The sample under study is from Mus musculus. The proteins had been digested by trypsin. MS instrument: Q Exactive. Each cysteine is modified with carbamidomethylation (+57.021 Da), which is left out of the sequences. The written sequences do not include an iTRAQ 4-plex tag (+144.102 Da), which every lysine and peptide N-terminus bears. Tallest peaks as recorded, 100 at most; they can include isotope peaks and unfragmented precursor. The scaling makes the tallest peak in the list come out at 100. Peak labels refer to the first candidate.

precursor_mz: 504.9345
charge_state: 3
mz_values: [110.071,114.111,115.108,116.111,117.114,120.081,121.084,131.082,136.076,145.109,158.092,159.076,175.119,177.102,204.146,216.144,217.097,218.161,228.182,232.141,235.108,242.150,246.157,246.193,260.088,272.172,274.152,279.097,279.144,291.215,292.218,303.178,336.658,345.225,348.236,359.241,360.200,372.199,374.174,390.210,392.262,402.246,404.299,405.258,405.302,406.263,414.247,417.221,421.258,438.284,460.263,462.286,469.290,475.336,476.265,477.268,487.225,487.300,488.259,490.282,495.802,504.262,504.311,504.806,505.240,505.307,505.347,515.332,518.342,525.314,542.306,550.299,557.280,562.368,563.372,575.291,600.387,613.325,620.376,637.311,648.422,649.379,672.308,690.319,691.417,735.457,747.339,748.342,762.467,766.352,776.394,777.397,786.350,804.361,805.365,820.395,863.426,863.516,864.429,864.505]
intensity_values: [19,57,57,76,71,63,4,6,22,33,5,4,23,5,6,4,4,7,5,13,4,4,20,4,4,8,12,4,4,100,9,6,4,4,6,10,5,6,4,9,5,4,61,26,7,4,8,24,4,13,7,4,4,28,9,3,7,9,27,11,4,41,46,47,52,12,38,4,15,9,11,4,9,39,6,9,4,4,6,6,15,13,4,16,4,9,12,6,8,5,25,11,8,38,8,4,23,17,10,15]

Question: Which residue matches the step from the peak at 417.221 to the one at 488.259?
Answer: The two peaks differ by 71.038; this matches alanine (A), residue mass 71.037.

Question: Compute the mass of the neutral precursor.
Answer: The value is 1511.782 Da, the product of (m/z − 1.00728) and 3.

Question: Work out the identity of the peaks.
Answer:
291.215	y1
404.299	y2
475.336	y3
562.368	y4
216.144	b1
303.178	b2
360.200	b3
417.221	b4
488.259	b5
575.291	b6
690.319	b7
747.339	b8
804.361	b9
557.280	b6-H2O
672.308	b7-H2O
786.350	b9-H2O
460.263	a5
131.082	int AS-CO
159.076	int AS
217.097	int FS-H2O
235.108	int FS
260.088	int SDG
120.081	imm(F)
145.109	tag ion
114.111	tag reporter
115.108	tag reporter
116.111	tag reporter
117.114	tag reporter
121.084	imm(F) iso1
292.218	y1 iso1
405.302	y2 iso1
563.372	y4 iso1
748.342	b8 iso1
805.365	b9 iso1

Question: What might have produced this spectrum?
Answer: ASGGASDGGFSAIK
Estimated confidence: 99%
Could also be: none close

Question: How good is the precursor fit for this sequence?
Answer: The mass error is -0.5 ppm, as the calculated m/z is 504.9347.